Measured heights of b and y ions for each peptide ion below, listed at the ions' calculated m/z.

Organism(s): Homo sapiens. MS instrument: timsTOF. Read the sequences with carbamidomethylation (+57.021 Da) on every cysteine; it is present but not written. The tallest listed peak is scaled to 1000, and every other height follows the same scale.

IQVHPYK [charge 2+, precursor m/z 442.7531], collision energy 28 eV
BEGIN PEAKS
peak(242.1499, 283) [b2]
peak(310.1761, 140) [y2]
peak(341.2183, 189) [b3]
peak(407.2289, 990) [y3]
peak(478.2773, 264) [b4]
peak(544.2878, 230) [y4]
peak(575.3300, 249) [b5]
peak(643.3562, 368) [y5]
peak(738.3933, 140) [b6]
peak(771.4148, 1000) [y6]
END PEAKS

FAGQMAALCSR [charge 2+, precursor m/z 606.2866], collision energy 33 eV
BEGIN PEAKS
peak(276.1343, 540) [b3]
peak(404.1928, 365) [b4]
peak(422.1816, 569) [y3]
peak(535.2657, 577) [y4]
peak(606.2704, 832) [b6]
peak(606.3028, 1000) [y5]
peak(677.3076, 745) [b7]
peak(677.3399, 584) [y6]
peak(808.3804, 453) [y7]
peak(950.4223, 686) [b9]
peak(993.4604, 423) [y9]
peak(1064.4976, 438) [y10]
END PEAKS

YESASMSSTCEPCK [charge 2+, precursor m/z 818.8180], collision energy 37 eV
BEGIN PEAKS
peak(293.1132, 513) [b2]
peak(307.1435, 571) [y2]
peak(380.1452, 584) [b3]
peak(404.1962, 1000) [y3]
peak(451.1823, 487) [b4]
peak(533.2388, 559) [y4]
peak(538.2144, 760) [b5]
peak(669.2549, 624) [b6]
peak(693.2695, 624) [y5]
peak(756.2869, 864) [b7]
peak(794.3171, 461) [y6]
peak(843.3189, 240) [b8]
peak(881.3492, 357) [y7]
peak(968.3812, 571) [y8]
peak(1099.4216, 520) [y9]
peak(1186.4537, 214) [y10]
peak(1233.4398, 461) [b11]
peak(1257.4908, 299) [y11]
peak(1344.5228, 448) [y12]
END PEAKS

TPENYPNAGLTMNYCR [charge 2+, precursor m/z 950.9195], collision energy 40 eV
BEGIN PEAKS
peak(328.1503, 842) [b3]
peak(442.1932, 610) [b4]
peak(498.2129, 726) [y3]
peak(605.2566, 1000) [b5]
peak(702.3093, 432) [b6]
peak(844.3440, 537) [y6]
peak(887.3893, 505) [b8]
peak(957.4281, 579) [y7]
peak(1014.4495, 621) [y8]
peak(1057.4949, 368) [b10]
peak(1085.4867, 337) [y9]
peak(1296.5824, 695) [y11]
peak(1403.6260, 631) [b13]
END PEAKS

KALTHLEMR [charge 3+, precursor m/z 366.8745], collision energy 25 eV
BEGIN PEAKS
peak(435.2020, 296) [y3]
peak(485.7606, 302) [y8(2+)]
peak(548.2861, 1000) [y4]
peak(685.3450, 166) [y5]
peak(786.3927, 412) [y6]
END PEAKS

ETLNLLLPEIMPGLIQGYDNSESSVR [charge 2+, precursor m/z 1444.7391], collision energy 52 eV
BEGIN PEAKS
peak(361.2194, 359) [y3]
peak(458.2245, 1000) [b4]
peak(571.3086, 854) [b5]
peak(684.3926, 903) [b6]
peak(797.4767, 563) [b7]
peak(893.3959, 670) [y8]
peak(1023.5721, 835) [b9]
peak(1136.6561, 708) [b10]
peak(1267.6967, 787) [b11]
peak(1524.7289, 252) [y14]
peak(1621.7816, 320) [y15]
END PEAKS